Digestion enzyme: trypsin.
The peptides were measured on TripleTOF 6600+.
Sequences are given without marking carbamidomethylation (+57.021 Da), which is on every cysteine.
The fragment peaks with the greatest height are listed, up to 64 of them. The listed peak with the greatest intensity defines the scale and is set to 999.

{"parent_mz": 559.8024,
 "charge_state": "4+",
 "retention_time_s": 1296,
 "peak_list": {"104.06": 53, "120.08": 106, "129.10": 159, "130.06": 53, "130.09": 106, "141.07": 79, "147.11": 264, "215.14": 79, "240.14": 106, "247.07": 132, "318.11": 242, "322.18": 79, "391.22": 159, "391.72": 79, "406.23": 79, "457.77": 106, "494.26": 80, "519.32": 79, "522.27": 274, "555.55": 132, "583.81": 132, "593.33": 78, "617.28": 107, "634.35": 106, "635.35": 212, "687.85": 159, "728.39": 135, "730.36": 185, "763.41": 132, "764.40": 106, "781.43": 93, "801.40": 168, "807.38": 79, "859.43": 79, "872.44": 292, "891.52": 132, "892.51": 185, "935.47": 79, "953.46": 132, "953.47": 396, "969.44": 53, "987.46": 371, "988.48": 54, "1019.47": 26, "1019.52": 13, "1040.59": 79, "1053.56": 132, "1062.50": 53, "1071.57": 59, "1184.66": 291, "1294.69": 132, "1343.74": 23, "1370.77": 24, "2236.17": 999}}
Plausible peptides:
- GSLKKGEEIEIVGDFDKPFK | 90%
PTMs: none; Elemental formula: C102H162N24O32; Precursor error: +0.8 ppm; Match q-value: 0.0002; Order taken from the database: G1-I9, G13-D14, K17-F19
Identified fragments:
- 2236.17: precursor
- 953.47: y8
- 1184.66: b11
- 147.11: y1
- 391.22: y6^2+
- 728.39: b14^2+
- 555.55: precursor-NH3^4+
- 583.81: b11-H2O^2+
- 763.41: y6-H2O
- 1053.56: b10-H2O
- 1294.69: y11
- 120.08: immonium F
- 240.14: b3-H2O
- 634.35: y5
- 764.40: y6-NH3
- 781.43: y6
- 406.23: b8-H2O^2+
- 519.32: y4
- 859.43: b16^2+
- 935.47: y8-H2O
- 1071.57: b10
Probable co-eluting peptide: MDAALCFYK, 2+, precursor 559.75. Ions: b2 247.07, b3 318.11, y4 617.28, y5 730.36, y7 872.44, y8 987.46